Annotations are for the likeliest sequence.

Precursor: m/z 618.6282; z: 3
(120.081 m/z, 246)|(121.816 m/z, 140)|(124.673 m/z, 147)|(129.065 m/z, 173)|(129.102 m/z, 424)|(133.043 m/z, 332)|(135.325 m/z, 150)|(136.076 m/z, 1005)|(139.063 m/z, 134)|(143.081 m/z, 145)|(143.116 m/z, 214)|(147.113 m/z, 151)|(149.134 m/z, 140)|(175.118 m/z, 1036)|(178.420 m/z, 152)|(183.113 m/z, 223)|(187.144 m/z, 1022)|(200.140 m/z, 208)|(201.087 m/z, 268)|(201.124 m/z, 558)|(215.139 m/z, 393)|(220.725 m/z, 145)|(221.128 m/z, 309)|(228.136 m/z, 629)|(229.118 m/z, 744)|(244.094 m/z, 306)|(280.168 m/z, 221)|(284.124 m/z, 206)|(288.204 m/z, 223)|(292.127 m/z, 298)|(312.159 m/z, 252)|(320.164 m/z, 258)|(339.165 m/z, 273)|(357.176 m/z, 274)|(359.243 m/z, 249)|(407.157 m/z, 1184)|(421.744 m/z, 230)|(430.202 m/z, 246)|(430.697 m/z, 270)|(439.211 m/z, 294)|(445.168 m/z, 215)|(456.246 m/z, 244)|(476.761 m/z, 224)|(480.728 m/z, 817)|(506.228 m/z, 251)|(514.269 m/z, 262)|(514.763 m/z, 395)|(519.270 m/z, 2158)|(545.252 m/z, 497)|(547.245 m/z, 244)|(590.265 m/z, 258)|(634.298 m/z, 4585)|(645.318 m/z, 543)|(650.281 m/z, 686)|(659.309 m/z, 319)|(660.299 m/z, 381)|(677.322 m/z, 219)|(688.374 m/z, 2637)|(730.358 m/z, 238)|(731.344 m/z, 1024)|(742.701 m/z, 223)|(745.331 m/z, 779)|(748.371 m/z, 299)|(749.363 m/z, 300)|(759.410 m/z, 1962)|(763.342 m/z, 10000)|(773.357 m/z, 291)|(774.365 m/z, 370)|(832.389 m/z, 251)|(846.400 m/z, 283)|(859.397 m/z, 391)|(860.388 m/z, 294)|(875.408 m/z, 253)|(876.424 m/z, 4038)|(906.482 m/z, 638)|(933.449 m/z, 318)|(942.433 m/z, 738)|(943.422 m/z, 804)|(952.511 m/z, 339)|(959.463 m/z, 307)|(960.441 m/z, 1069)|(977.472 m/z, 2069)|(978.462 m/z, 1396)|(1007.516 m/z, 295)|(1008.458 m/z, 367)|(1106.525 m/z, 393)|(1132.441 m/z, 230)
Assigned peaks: imm. C(cam) 133.043 | imm. Y 136.076 | internal AA 143.081 | y1 175.118 | internal TL-CO 187.144 | internal EA 201.087 | internal TL 215.139 | y2 288.204 | b6²⁺ 339.165 | y3 359.243 | b8-H2O²⁺ 430.202 | b8-NH3²⁺ 430.697 | b8²⁺ 439.211 | b9-H2O²⁺ 480.728 | y4 519.270 | y9-NH3²⁺ 545.252 | y5 634.298 | b6-H2O 659.309 | b6-NH3 660.299 | b6 677.322 | b7-H2O 730.358 | b7-NH3 731.344 | y6-H2O 745.331 | b7 748.371 | y6 763.342 | b8-H2O 859.397 | b8-NH3 860.388 | y7 876.424 | y8-H2O 959.463 | b9-H2O 960.441 | y8 977.472 | b9 978.462 | y9 1106.525
Putative IDs:
- QGKYEAAETLEDC(+57.02)ALR, 99%
Modifications: carbamidomethylation on C13
Intensity explained: 63%
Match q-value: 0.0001
Measured neutral mass: 1852.863 Da
Stretches of unproven order: Q1-A6

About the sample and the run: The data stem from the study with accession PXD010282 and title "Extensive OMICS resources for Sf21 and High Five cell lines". Organisms in this study: Spodoptera frugiperda and Trichoplusia ni. The sample: strain: High Five; material: cells; extract: tryptic peptides, high pH reversed-phase prefractionated; method: MaxQuant Andromeda peak list, HCD FTMS. The sample was digested using trypsin. Fragments with a clear isotope pattern were recalculated as singly charged ions.